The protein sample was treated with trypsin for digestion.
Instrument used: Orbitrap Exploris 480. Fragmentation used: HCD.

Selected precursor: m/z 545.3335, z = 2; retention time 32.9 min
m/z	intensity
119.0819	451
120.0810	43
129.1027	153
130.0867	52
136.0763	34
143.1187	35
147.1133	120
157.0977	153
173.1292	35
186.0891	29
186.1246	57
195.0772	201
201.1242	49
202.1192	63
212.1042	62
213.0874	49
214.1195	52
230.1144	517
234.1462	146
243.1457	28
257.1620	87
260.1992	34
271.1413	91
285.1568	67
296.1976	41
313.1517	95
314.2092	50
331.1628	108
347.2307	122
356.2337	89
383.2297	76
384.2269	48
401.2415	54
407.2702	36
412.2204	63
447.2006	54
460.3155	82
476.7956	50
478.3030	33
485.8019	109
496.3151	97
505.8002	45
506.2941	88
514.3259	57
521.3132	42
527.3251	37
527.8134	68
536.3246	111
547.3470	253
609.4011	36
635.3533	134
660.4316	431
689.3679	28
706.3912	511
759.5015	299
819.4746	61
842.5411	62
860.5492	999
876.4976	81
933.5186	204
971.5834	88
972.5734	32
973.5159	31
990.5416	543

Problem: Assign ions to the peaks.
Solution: {"147.1133": "y1 +K", "234.1462": "y2 +S", "347.2307": "y3 +L", "460.3155": "y4 +L", "547.3470": "y5 +S", "660.4316": "y6 +L", "759.5015": "y7 +V", "860.5492": "y8 +T", "230.1144": "b2 +TQ", "331.1628": "b3 +T", "129.1027": "y1-H2O", "130.0867": "y1-NH3", "842.5411": "y8-H2O", "971.5834": "y9-NH3", "485.8019": "y9-H2O 2+", "212.1042": "b2-H2O", "213.0874": "b2-NH3", "313.1517": "b3-H2O", "412.2204": "b4-H2O", "202.1192": "a2", "536.3246": "precursor-H2O 2+", "173.1292": "TV-CO internal", "201.1242": "TV internal", "296.1976": "TVL-H2O internal", "314.2092": "TVL internal", "401.2415": "TVLS internal"}

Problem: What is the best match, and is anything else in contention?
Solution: TQTVLSLLSK
Posterior probability: 0.99
Competing matches: none